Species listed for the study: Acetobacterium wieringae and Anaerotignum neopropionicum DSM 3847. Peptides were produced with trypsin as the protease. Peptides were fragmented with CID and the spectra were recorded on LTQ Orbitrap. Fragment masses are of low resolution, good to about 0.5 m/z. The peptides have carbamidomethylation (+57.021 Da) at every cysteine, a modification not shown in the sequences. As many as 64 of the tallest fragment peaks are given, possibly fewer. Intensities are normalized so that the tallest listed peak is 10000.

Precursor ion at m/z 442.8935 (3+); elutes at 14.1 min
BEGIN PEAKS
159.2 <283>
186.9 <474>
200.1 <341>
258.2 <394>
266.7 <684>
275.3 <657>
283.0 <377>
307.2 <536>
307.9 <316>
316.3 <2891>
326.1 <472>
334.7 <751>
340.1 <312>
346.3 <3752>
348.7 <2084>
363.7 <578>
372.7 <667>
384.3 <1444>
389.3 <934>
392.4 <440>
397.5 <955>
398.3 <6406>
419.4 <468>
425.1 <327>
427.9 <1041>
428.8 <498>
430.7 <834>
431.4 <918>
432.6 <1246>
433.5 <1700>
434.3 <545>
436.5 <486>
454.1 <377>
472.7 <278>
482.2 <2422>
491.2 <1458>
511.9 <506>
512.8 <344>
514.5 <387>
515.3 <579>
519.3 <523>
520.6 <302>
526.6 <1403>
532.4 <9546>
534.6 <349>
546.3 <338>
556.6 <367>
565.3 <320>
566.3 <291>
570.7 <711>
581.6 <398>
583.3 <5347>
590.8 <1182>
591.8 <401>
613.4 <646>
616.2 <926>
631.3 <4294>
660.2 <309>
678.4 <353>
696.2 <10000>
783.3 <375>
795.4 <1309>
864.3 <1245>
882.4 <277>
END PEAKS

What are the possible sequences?
NHDSEIVSVAQK [0.99]

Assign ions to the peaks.
275.3 [y2] | 316.3 [y6++] | 346.3 [y3] | 348.7 [b6++] | 389.3 [b7-H2O++] | 398.3 [b7++] | 491.2 [b9++] | 526.6 [b10++] | 532.4 [y5] | 565.3 [b5-H2O] | 583.3 [b5] | 590.8 [b11++] | 631.3 [y6] | 696.2 [b6] | 795.4 [b7] | 882.4 [b8]

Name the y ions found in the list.
y2, y3, y5 and y6.

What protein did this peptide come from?
Glycerol kinase (glpK_1, A0A1F2PKB5, Acetobacterium wieringae), residues 21 to 32; it is shared, with other genes numbering 1.

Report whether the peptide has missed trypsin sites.
No missed cleavages.